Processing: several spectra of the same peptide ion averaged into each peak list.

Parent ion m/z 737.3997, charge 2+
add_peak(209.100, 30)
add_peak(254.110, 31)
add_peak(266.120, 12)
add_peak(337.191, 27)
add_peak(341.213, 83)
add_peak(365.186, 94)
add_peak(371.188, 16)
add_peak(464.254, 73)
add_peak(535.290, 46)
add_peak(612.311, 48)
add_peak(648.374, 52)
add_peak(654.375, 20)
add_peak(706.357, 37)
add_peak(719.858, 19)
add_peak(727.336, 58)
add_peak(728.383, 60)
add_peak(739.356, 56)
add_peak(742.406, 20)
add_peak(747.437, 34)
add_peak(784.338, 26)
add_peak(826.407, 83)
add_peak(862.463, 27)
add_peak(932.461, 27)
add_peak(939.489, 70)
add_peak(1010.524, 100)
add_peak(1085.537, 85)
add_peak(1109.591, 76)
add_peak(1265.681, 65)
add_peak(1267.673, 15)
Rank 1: HAGVVALVDAATGHR (0.99)
Modifications: none
Formula: C63H104N22O19
Intensity explained: 69%
Bonds covered: 8 of 14
Fragment annotation:
* 209.100 = b2+
* 266.120 = b3+
* 337.191 = a4+
* 365.186 = b4+
* 464.254 = b5+
* 535.290 = b6+
* 612.311 = y6+
* 648.374 = b7+
* 727.336 = y7+
* 728.383 = precursor-H2O++
* 747.437 = b8+
* 826.407 = y8+
* 862.463 = b9+
* 939.489 = y9+
* 1010.524 = y10+
* 1109.591 = y11+
* 1265.681 = y13+

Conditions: The biological material was derived from Zea mays. Dissociation method: CID.